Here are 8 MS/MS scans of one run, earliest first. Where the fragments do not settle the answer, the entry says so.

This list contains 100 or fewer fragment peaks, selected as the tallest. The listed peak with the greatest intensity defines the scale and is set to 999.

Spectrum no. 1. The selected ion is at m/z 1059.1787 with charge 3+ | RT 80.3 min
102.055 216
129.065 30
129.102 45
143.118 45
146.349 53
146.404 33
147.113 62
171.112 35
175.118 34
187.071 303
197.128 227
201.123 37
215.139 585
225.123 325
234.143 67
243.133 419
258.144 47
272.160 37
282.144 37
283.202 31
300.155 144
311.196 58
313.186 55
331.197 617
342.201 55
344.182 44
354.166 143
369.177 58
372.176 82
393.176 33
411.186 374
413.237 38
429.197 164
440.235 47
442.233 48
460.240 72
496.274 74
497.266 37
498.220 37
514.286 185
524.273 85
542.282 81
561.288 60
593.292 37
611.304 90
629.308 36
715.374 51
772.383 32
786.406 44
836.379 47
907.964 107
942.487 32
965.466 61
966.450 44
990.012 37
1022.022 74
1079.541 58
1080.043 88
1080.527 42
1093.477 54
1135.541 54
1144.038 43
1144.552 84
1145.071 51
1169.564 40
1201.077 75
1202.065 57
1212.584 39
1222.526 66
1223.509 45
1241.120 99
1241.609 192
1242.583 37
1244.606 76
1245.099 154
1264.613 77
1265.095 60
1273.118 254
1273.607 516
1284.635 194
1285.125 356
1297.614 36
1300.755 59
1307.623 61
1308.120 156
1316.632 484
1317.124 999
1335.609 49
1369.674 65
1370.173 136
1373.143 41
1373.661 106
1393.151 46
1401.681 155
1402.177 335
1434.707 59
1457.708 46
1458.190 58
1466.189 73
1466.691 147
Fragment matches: 147.113 (y1 +K) | 234.143 (y2 +S) | 331.197 (y3 +P) | 460.240 (y4 +E) | 561.288 (y5 +T) | 836.379 (y7 +M[Oxidation]Q) | 1093.477 (y9 +QE) | 1222.526 (y10 +E) | 1335.609 (y11 +L) | 907.964 (y15++) | 965.466 (y16++ +D) | 1022.022 (y17++ +I) | 1079.541 (y18++ +D) | 1144.038 (y19++ +E) | 1201.077 (y20++ +N) | 1244.606 (y21++ +S) | 1273.118 (y22++ +G) | 1316.632 (y23++ +S) | 1373.143 (y24++ +L) | 1401.681 (y25++ +G) | 1466.189 (y26++ +E) | 243.133 (b2 +EL) | 372.176 (b3 +E) | 429.197 (b4 +G) | 542.282 (b5 +L) | 629.308 (b6 +S) | 1169.564 (b21++) | 129.102 (y1-H2O) | 313.186 (y3-H2O) | 442.233 (y4-H2O) | 772.383 (y13-H2O++) | 1135.541 (y19-NH3++) | 1264.613 (y22-NH3++) | 1307.623 (y23-H2O++) | 1308.120 (y23-NH3++) | 1369.674 (y25-CH4SO++) | 1393.151 (y25-NH3++) | 1457.708 (y26-NH3++) | 225.123 (b2-H2O) | 354.166 (b3-H2O) | 411.186 (b4-H2O) | 524.273 (b5-H2O) | 611.304 (b6-H2O) | 102.055 (a1) | 215.139 (a2) | 344.182 (a3) | 514.286 (a5) | 143.118 (int GL-CO) | 171.112 (int GL) | 187.071 (int EG) | 201.123 (int LS) | 258.144 (int GLS) | 282.144 (int LEG-H2O) | 300.155 (int LEG) | 413.237 (int LEGL) | 1080.043 (y18++ isotope) | 1245.099 (y21++ isotope) | 1317.124 (y23++ isotope) | 1370.173 (y25-CH4SO++ isotope) | 1402.177 (y25++ isotope) | 1466.691 (y26++ isotope)
Peptide call: ELEGLSGSNEDIDRPLLLEQEM[Oxidation]QTEPSK via the M+2 peak - 0.98

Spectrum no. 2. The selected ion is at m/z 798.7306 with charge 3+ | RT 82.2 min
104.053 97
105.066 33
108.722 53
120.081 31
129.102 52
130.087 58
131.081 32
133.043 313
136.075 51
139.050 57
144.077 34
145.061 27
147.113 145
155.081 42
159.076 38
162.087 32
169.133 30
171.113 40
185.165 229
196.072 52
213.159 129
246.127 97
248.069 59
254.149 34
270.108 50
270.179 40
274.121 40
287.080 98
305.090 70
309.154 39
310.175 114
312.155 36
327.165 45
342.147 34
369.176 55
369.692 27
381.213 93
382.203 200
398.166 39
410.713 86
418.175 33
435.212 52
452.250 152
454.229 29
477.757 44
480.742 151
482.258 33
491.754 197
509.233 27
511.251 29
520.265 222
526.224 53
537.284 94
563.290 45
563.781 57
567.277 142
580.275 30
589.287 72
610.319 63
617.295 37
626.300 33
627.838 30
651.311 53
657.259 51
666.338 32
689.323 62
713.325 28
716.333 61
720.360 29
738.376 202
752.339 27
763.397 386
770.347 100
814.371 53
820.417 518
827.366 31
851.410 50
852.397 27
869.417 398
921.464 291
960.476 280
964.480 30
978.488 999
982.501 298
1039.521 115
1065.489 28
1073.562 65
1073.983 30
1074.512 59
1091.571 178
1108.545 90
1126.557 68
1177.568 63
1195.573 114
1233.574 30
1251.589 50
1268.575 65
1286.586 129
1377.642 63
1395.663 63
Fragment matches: 147.113 (y1 +K) | 310.175 (y2 +Y) | 381.213 (y3 +A) | 452.250 (y4 +A) | 567.277 (y5 +D) | 666.338 (y6 +V) | 763.397 (y7 +P) | 382.203 (y7++) | 820.417 (y8 +G) | 410.713 (y8++) | 921.464 (y9 +T) | 978.488 (y10 +G) | 1091.571 (y11 +I) | 626.300 (y12++ +C[Carbamidomethyl]) | 1395.663 (y14 +GS) | 213.159 (b2 +LV) | 270.179 (b3 +G) | 482.258 (b5 +PD) | 610.319 (b7 +GA) | 738.376 (b8 +Q) | 129.102 (y1-H2O) | 130.087 (y1-NH3) | 960.476 (y10-H2O) | 480.742 (y10-H2O++) | 1073.562 (y11-H2O) | 537.284 (y11-H2O++) | 617.295 (y12-H2O++) | 1377.642 (y14-H2O) | 689.323 (y14-H2O++) | 720.360 (b8-H2O) | 185.165 (a2) | 131.081 (int GT-CO) | 145.061 (int GS) | 155.081 (int GP) | 159.076 (int GT) | 171.113 (int IG) | 246.127 (int C[Carbamidomethyl]I-CO) | 248.069 (int SC[Carbamidomethyl]) | 254.149 (int VGP) | 270.108 (int GPD) | 274.121 (int C[Carbamidomethyl]I) | 287.080 (int GSC[Carbamidomethyl]-H2O) | 305.090 (int GSC[Carbamidomethyl]) | 312.155 (int PVD) | 369.176 (int VGPD) | 418.175 (int IGSC[Carbamidomethyl]) | 454.229 (int PVDAA) | 104.053 (immonium M) | 133.043 (immonium C(cam)) | 136.075 (immonium Y)
Peptide call: LVGPDGAQM[Oxidation]IGSC[Carbamidomethyl]IGTGPVDAAYK via the M+1 peak - 0.90

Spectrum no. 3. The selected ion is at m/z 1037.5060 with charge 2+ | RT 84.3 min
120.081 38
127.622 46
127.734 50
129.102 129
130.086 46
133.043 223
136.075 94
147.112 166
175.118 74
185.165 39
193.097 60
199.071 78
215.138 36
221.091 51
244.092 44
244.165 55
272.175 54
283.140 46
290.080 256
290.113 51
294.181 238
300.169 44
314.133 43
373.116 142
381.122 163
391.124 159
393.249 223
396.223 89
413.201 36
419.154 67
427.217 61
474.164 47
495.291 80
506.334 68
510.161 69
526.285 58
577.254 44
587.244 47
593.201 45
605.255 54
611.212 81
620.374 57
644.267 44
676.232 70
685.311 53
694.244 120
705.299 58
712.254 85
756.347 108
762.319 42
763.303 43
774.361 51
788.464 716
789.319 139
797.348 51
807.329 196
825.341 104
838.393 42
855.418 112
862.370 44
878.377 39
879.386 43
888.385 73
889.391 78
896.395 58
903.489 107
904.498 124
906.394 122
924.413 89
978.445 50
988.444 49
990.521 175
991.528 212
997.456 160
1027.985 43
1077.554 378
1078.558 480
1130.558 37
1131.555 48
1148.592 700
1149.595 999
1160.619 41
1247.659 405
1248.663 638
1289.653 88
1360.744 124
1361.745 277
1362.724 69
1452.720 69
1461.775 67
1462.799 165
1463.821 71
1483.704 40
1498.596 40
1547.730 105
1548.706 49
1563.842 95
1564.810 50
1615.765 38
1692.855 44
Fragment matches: 147.112 (y1 +K) | 294.181 (y2 +F) | 393.249 (y3 +V) | 506.334 (y4 +I) | 620.374 (y5 +N) | 788.464 (y7 +PA) | 903.489 (y8 +D) | 990.521 (y9 +S) | 1077.554 (y10 +S) | 1148.592 (y11 +A) | 1247.659 (y12 +V) | 1360.744 (y13 +L) | 221.091 (b2 +GY) | 381.122 (b3 +C[Carbamidomethyl]) | 510.161 (b4 +E) | 611.212 (b5 +T) | 712.254 (b6 +T) | 825.341 (b7 +L) | 924.413 (b8 +V) | 129.102 (y1-H2O) | 130.086 (y1-NH3) | 1131.555 (y11-NH3) | 593.201 (b5-H2O) | 694.244 (b6-H2O) | 807.329 (b7-H2O) | 906.394 (b8-H2O) | 193.097 (a2) | 797.348 (a7) | 1027.985 (p-NH3++) | 215.138 (int TL) | 283.140 (int PAN) | 290.080 (int C[Carbamidomethyl]E) | 373.116 (int C[Carbamidomethyl]ET-H2O) | 391.124 (int C[Carbamidomethyl]ET) | 396.223 (int PANI) | 495.291 (int PANIV) | 120.081 (immonium F) | 133.043 (immonium C(cam)) | 136.075 (immonium Y) | 904.498 (y8 isotope) | 991.528 (y9 isotope) | 1078.558 (y10 isotope) | 1149.595 (y11 isotope) | 1248.663 (y12 isotope) | 1361.745 (y13 isotope)
Peptide call: GYC[Carbamidomethyl]ETTLVASSDPANIVFK via the M+2 peak - 0.99

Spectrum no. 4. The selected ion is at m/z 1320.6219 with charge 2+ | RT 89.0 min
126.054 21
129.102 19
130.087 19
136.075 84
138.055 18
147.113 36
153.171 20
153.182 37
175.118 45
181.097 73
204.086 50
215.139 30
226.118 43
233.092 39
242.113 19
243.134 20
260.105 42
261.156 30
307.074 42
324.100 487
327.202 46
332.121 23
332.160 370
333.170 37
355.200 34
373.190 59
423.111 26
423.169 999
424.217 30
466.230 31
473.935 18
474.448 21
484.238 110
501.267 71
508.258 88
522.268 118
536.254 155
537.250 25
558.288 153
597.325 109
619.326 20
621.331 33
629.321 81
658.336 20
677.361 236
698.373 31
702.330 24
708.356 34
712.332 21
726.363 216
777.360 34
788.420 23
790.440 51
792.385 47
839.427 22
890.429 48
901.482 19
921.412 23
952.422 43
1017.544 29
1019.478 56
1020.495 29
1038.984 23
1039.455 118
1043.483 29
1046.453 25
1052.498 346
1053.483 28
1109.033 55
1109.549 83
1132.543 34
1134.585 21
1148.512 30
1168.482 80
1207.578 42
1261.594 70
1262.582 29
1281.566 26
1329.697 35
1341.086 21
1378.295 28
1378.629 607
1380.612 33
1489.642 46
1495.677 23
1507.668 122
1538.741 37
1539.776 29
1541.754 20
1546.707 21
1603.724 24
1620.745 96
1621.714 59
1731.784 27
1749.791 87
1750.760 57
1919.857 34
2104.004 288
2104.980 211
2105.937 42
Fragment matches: 147.113 (y1 +K) | 333.170 (y3 +GE) | 501.267 (y5 +PA) | 558.288 (y6 +G) | 629.321 (y7 +A) | 792.385 (y8 +Y) | 952.422 (y9 +C[Carbamidomethyl]) | 1039.455 (y10 +S) | 1168.482 (y11 +E) | 1281.566 (y12 +I) | 1378.629 (y13 +P) | 1507.668 (y14 +E) | 1620.745 (y15 +L) | 1749.791 (y16 +E) | 2104.004 (y20) | 1052.498 (y20++) | 1109.033 (y21++ +I) | 324.100 (b2 +YC[Carbamidomethyl]) | 423.169 (b3 +V) | 536.254 (b4 +I) | 777.360 (b7 +PSG) | 890.429 (b8 +L) | 1019.478 (b9 +E) | 1261.594 (b11 +LE) | 129.102 (y1-H2O) | 130.087 (y1-NH3) | 484.238 (y5-NH3) | 1489.642 (y14-H2O) | 1603.724 (y15-NH3) | 1731.784 (y16-H2O) | 1043.483 (y20-H2O++) | 702.330 (b6-H2O) | 508.258 (a4) | 215.139 (int LE-CO) | 226.118 (int AGP) | 242.113 (int PSG) | 243.134 (int LE) | 260.105 (int C[Carbamidomethyl]V) | 373.190 (int C[Carbamidomethyl]VI) | 597.325 (int PSGLEL) | 136.075 (immonium Y)
Peptide call: YC[Carbamidomethyl]VIPSGLELEPIESC[Carbamidomethyl]YAGPAGEK via the M+1 peak - 0.99

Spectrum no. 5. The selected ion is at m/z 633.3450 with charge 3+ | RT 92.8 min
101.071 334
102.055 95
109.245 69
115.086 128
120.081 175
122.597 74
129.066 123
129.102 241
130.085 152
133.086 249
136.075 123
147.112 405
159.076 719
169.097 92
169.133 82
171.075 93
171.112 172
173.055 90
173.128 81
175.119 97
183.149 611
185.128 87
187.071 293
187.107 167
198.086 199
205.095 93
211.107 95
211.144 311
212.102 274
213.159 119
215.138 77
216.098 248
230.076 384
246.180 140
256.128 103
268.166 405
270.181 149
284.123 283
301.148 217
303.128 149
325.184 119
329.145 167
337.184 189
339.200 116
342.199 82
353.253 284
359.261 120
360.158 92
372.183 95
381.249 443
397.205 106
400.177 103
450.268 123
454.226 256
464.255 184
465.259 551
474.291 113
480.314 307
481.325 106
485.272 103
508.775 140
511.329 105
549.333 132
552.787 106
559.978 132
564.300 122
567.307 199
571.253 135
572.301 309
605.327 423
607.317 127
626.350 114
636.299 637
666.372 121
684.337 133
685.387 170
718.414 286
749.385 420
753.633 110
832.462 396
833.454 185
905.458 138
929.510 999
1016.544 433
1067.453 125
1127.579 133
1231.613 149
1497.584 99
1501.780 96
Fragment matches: 147.112 (y1 +K) | 246.180 (y2 +V) | 359.261 (y3 +L) | 474.291 (y4 +D) | 605.327 (y5 +M) | 718.414 (y6 +I) | 832.462 (y7 +N) | 929.510 (y8 +P) | 465.259 (y8++) | 1016.544 (y9 +S) | 508.775 (y9++) | 1231.613 (y11 +SQ) | 187.071 (b2 +DA) | 284.123 (b3 +P) | 397.205 (b4 +I) | 454.226 (b5 +G) | 567.307 (b6 +I) | 666.372 (b7 +V) | 129.102 (y1-H2O) | 130.085 (y1-NH3) | 1127.579 (y10-NH3) | 564.300 (y10-NH3++) | 607.317 (y11-H2O++) | 159.076 (a2) | 256.128 (a3) | 268.166 (int PIG) | 270.181 (int GIV) | 303.128 (int SQS) | 325.184 (int PNI) | 339.200 (int APIG) | 360.158 (int IMD) | 381.249 (int PIGI) | 480.314 (int PIGIV) | 571.253 (int PNIMD) | 684.337 (int PNIMDL) | 101.071 (immonium Q)
Peptide call: DAPIGIVSQSPNIMDLVK via the M+1 peak - 0.99

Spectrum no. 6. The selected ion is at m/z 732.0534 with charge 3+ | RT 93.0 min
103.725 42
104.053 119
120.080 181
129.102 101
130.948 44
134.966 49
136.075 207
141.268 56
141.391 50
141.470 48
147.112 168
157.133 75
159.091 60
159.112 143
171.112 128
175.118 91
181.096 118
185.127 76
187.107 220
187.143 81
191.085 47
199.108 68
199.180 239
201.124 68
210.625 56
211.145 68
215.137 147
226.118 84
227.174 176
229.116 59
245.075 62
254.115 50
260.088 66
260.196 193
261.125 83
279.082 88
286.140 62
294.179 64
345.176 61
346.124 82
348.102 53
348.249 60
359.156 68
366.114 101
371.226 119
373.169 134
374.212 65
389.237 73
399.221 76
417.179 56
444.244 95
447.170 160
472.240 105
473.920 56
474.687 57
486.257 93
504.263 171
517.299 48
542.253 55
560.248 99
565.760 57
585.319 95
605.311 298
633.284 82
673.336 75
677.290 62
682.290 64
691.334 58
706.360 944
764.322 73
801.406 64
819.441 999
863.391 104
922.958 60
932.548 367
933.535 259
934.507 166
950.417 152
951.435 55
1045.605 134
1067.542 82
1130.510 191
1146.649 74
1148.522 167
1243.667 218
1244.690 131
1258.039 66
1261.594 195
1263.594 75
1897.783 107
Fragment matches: 147.112 (y1 +K) | 260.196 (y2 +L) | 389.237 (y3 +E) | 504.263 (y4 +D) | 605.311 (y5 +T) | 706.360 (y6 +T) | 819.441 (y7 +I) | 1045.605 (y9 +LI) | 1146.649 (y10 +T) | 187.107 (b2 +VS) | 359.156 (b4 +GD) | 472.240 (b5 +I) | 585.319 (b6 +I) | 863.391 (b8 +MM[Oxidation]) | 950.417 (b9 +S) | 1148.522 (b11 +PT) | 1261.594 (b12 +L) | 129.102 (y1-H2O) | 371.226 (y3-H2O) | 486.257 (y4-H2O) | 345.176 (y6-NH3++) | 226.118 (b3-H2O) | 1130.510 (b11-H2O) | 159.112 (a2) | 444.244 (a5) | 171.112 (int PT-CO) | 181.096 (int PT-H2O) | 187.143 (int TL-CO) | 199.108 (int PT) | 199.180 (int II-CO) | 201.124 (int DI-CO) | 215.137 (int TL) | 227.174 (int II) | 229.116 (int DI) | 245.075 (int DE) | 260.088 (int SGD) | 279.082 (int MM[Oxidation]) | 286.140 (int GDI) | 346.124 (int TDE) | 348.102 (int MM[Oxidation]S-H2O) | 366.114 (int MM[Oxidation]S) | 373.169 (int SGDI) | 399.221 (int GDII) | 447.170 (int TTDE) | 104.053 (immonium M)
Peptide call: VSGDIIMM[Oxidation]SPTLIITTDELK via the M+1 peak - 0.60; VSGDIIM[Oxidation]MSPTLIITTDELK via the M+1 peak - 0.40
The fragments leave the site open.

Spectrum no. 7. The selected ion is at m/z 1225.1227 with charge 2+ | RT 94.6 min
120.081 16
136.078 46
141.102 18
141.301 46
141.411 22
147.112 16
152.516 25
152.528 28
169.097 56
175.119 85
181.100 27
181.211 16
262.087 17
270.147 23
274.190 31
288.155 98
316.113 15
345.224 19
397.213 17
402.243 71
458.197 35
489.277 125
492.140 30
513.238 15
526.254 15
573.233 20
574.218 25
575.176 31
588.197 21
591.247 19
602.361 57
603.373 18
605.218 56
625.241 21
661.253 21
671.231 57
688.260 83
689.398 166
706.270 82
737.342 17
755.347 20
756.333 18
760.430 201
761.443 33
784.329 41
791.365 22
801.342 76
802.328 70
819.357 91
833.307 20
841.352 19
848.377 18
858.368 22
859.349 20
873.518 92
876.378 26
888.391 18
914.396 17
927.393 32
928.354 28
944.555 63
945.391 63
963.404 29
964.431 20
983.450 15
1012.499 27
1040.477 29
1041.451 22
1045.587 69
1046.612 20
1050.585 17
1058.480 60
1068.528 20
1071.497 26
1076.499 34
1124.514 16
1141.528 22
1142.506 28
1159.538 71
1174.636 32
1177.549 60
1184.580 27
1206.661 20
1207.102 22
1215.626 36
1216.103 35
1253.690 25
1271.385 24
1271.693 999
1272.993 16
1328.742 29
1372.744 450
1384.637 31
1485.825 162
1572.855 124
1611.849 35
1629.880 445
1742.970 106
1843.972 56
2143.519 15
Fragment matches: 175.119 (y1 +R) | 274.190 (y2 +V) | 345.224 (y3 +A) | 402.243 (y4 +G) | 489.277 (y5 +S) | 602.361 (y6 +L) | 689.398 (y7 +S) | 760.430 (y8 +A) | 873.518 (y9 +I) | 944.555 (y10 +A) | 1045.587 (y11 +T) | 1174.636 (y12 +E) | 1271.693 (y13 +P) | 1372.744 (y14 +T) | 1485.825 (y15 +L) | 1572.855 (y16 +S) | 1629.880 (y17 +G) | 1742.970 (y18 +L) | 458.197 (b4) | 605.218 (b5 +M[Oxidation]) | 706.270 (b6 +T) | 819.357 (b7 +L) | 876.378 (b8 +G) | 963.404 (b9 +S) | 1076.499 (b10 +L) | 1177.549 (b11 +T) | 1253.690 (y13-H2O) | 1611.849 (y17-H2O) | 588.197 (b5-NH3) | 688.260 (b6-H2O) | 801.342 (b7-H2O) | 802.328 (b7-NH3) | 858.368 (b8-H2O) | 859.349 (b8-NH3) | 945.391 (b9-H2O) | 1012.499 (b10-CH4SO) | 1058.480 (b10-H2O) | 1159.538 (b11-H2O) | 791.365 (a7) | 848.377 (a8) | 1215.626 (p-H2O++) | 1216.103 (p-NH3++) | 262.087 (int NM[Oxidation]) | 270.147 (int SLS-H2O) | 288.155 (int SLS) | 492.140 (int DDNM[Oxidation])
Peptide call: LDDNM[Oxidation]TLGSLTPETAIASLSGAVR via the M+1 peak - 0.99

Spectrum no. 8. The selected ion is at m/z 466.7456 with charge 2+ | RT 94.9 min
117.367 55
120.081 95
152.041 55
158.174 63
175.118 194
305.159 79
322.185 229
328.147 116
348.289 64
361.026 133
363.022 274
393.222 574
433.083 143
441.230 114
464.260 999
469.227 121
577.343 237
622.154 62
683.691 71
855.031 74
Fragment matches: 175.118 (y1 +R) | 322.185 (y2 +F) | 393.222 (y3 +A) | 464.260 (y4 +A) | 469.227 (b4) | 305.159 (y2-NH3) | 441.230 (a4) | 120.081 (immonium F)
Peptide call: EPIEAAFR - 0.95

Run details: The sample was sourced from Marchantia polymorpha. Conditions of this sample: run type: fraction series; material: thallus with rhizoids; pooled conditions: Tak-1, Tak-2, Mpfer-1, Mpmri-1; extract: strong cation exchange fractionation; fraction: SCX fraction 5. Digestion enzyme: trypsin. The instrument was Q Exactive Plus, and the fragmentation method was HCD.